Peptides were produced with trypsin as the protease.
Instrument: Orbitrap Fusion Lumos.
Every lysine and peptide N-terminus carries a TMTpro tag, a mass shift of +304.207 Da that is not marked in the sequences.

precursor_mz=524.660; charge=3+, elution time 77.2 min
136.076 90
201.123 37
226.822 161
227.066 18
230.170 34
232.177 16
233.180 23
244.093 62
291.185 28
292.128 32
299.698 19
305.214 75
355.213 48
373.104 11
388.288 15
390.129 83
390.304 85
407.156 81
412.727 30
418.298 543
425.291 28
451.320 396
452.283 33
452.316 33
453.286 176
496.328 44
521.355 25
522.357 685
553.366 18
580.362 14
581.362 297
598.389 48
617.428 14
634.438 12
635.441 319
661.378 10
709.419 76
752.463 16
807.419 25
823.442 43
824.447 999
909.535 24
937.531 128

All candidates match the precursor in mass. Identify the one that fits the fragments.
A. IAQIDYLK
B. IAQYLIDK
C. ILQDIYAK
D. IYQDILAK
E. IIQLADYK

Select D (IYQDILAK). Matched b and y ions stand at 2 for A, 2 for B, 3 for C, 8 for D and 2 for E.

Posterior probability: 0.99
Marked peaks: {"y1+ +K": 451.320, "y2+ +A": 522.357, "y3+ +L": 635.441, "b1+ +I": 418.298, "b2+ +Y": 581.362, "b3+ +Q": 709.419, "b4+ +D": 824.447, "b5+ +I": 937.531, "y3-H2O+": 617.428, "b4-NH3+": 807.419, "a1+": 390.304, "a2+": 553.366, "a5+": 909.535, "int QD": 244.093, "int YQ": 292.128, "int YQD": 407.156, "immonium Y": 136.076, "tag ion": 305.214}